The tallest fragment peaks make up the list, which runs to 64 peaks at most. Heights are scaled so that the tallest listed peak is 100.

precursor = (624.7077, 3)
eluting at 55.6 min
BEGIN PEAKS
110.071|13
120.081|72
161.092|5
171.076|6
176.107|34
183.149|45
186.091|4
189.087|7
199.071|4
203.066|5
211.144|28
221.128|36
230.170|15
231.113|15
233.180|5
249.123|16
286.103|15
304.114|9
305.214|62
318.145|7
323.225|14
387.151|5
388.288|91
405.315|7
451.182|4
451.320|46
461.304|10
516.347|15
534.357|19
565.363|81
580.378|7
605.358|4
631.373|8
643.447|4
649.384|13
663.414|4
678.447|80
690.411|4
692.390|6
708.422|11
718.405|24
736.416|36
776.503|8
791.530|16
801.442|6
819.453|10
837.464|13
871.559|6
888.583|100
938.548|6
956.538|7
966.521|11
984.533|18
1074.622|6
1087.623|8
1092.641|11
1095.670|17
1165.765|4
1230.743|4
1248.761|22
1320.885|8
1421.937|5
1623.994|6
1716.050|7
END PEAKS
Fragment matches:
  451.320 y1 +K[+304.2071]
  565.363 y2 +N
  678.447 y3 +I
  791.530 y4 +I
  888.583 y5 +P
  1320.885 y6 +K[+304.2071]
  1421.937 y7 +T
  1623.994 y9 +SD
  249.123 b2 +FT
  451.182 b4 +SD
  984.533 b6 +TK[+304.2071]
  871.559 y5-NH3
  231.113 b2-H2O
  318.145 b3-H2O
  966.521 b6-H2O
  221.128 a2
  956.538 a6
  161.092 internal-TS-CO
  171.076 internal-TS-H2O
  183.149 internal-PI-CO
  189.087 internal-TS
  203.066 internal-SD
  211.144 internal-PI
  286.103 internal-TSD-H2O
  304.114 internal-TSD
  516.347 internal-TK[+304.2071]-H2O
  534.357 internal-TK[+304.2071]
  631.373 internal-DTK[+304.2071]-H2O
  643.447 internal-K[+304.2071]PI
  649.384 internal-DTK[+304.2071]
  736.416 internal-SDTK[+304.2071]
  120.081 immonium F
  305.214 whole tag
Possible sequences: {"FTSDTK[+304.2071]PIINK[+304.2071]": "99%"}
Mods: a TMTpro tag on K6 and a TMTpro tag on K11
Chemical formula: C73[13C]14H144N16[15N]4O24
Error: -0.0 ppm
Matched intensity: 68%
Backbone bonds with an ion: 8 of 10
From protein: Nuclear pore complex protein Nup93 (Nup93, Q66HC5)
Taxon: Rattus norvegicus
Residues the ladder does not order: F1-T2, S3-D4

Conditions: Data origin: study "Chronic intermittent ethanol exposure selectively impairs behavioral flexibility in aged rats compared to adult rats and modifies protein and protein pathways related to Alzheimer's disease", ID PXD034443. Material from Rattus norvegicus was analysed. The sample: material: hippocampus; time: young adult (8 weeks old at start); tmt mix: ethanol gavage and water gavage rats; fraction: 8. Digestion: trypsin. The peptides were measured on Q Exactive HF.